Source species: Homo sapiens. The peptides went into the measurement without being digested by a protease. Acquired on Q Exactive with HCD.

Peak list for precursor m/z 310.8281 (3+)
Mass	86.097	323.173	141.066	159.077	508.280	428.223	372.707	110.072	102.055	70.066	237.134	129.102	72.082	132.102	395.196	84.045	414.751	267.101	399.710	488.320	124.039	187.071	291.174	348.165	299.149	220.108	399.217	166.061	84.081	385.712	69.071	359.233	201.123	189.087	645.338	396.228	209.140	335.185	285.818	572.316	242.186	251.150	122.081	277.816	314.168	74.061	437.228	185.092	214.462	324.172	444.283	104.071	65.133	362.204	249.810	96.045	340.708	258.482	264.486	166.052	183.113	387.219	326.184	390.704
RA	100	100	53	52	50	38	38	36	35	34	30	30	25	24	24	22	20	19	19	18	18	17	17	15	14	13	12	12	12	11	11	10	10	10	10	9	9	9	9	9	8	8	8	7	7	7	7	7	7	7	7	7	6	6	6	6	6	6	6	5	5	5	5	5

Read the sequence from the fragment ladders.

Precursor record: m/z 310.8281 | charge 3+ | neutral mass 929.462 Da.

Reading from the C-terminal end, the y series starts at water plus a proton (19.018):
y1 166.052: +147.034 = M(+15.99)
y2 267.101: +101.049 = T
y3 395.196: +128.095 = K
y4 508.280: +113.084 = L/I
y5 645.338: +137.058 = H
Going from the last y ion to the whole peptide (MH+): 285.13 = perhaps E + R, or V + W (order unknown)

From these steps alone: (285.13 Da)HLKTM[Oxidation]. Each L may be isoleucine.

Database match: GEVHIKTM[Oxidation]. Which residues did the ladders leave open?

285.13 = GEV (calculated 285.132)
The peptide's calculated mass is 929.464 Da.

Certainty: almost certain
Fragment assignments: 72.082 [Imm-V], 74.061 [Imm-T], 84.045 [Imm-E-H2O], 84.081 [Imm-K-NH3], 86.097 [Imm-L/I], 102.055 [Imm-E], 110.072 [Imm-H], 159.077 [a2], 166.052 [y1], 187.071 [b2], 209.140 [internal VH-CO], 237.134 [internal VH], 242.186 [internal IK], 251.150 [internal HI], 267.101 [y2], 291.174 [y5-CH4SO²⁺], 314.168 [y5-H2O²⁺], 323.173 [y5²⁺], 340.708 [y6-CH4SO²⁺], 372.707 [y6²⁺], 395.196 [y3], 428.223 [y7-H2O²⁺], 437.228 [y7²⁺], 444.283 [y4-CH4SO], 508.280 [y4], 645.338 [y5]